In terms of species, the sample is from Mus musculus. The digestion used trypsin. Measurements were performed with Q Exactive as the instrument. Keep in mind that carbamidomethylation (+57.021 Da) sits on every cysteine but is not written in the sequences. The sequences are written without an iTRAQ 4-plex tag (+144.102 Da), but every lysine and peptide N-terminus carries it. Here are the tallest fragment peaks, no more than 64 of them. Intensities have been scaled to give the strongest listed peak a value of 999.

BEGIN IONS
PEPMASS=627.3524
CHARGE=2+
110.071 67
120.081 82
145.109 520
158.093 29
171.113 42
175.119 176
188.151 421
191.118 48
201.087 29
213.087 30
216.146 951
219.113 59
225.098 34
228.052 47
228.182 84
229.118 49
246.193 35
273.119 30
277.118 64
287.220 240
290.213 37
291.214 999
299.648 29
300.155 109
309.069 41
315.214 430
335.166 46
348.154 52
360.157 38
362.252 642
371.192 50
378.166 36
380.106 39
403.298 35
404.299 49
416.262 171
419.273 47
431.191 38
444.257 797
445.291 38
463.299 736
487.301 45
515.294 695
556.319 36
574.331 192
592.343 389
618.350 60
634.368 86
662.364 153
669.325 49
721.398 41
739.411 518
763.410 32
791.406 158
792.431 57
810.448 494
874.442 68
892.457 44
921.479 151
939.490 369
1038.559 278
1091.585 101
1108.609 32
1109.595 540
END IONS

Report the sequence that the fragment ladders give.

In neutral form, the 2+ precursor at m/z 627.3524 has a mass of 1252.690 Da.

y ions in order from the C-terminus, measured from water plus a proton (19.018):
y1 291.214: +272.196 = K(+144.10)
y2 362.252: +71.038 = A
y3 463.299: +101.047 = T
y4 592.343: +129.044 = E
y5 739.411: +147.068 = F
y6 810.448: +71.037 = A
y7 939.490: +129.042 = E
y8 1038.559: +99.069 = V
Subtracting the last y ion from MH+: 215.14 = A with the terminal +144.10

b series | from N-terminus | start H+ (1.007):
b1 216.146: +215.139 = A with the terminal +144.10
b2 315.214: +99.068 = V
b3 444.257: +129.043 = E
b4 515.294: +71.037 = A
b5 662.364: +147.070 = F
b6 791.406: +129.042 = E
b7 892.457: +101.051 = T
From: last b ion; to: whole peptide (MH+ - H2O); difference: 343.23 = a mass that would fit A + K(+144.10)

We match the spectrum to AVEAFETAK, calculated mass 1252.691 Da.

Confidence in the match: 99%
Assignments: immonium F = 120.08; cleaved tag = 145.11; a1+ = 188.15; internal AF-CO = 191.12; internal EA = 201.09; b1+ = 216.15; internal AF = 219.11; internal VE = 229.12; internal FE = 277.12; a2+ = 287.22; y1+ = 291.21; internal VEA = 300.16; b2+ = 315.21; internal EAF = 348.15; internal FET-H2O = 360.16; y2+ = 362.25; internal FET = 378.17; a3+ = 416.26; b3+ = 444.26; y3-H2O+ = 445.29; y3+ = 463.30; a4+ = 487.30; b4+ = 515.29; y4-H2O+ = 574.33; y4+ = 592.34; precursor-H2O++ = 618.35; a5+ = 634.37; b5+ = 662.36; y5-H2O+ = 721.40; y5+ = 739.41; a6+ = 763.41; b6+ = 791.41; y6-H2O+ = 792.43; y6+ = 810.45; b7-H2O+ = 874.44; b7+ = 892.46; y7-H2O+ = 921.48; y7+ = 939.49; y8+ = 1038.56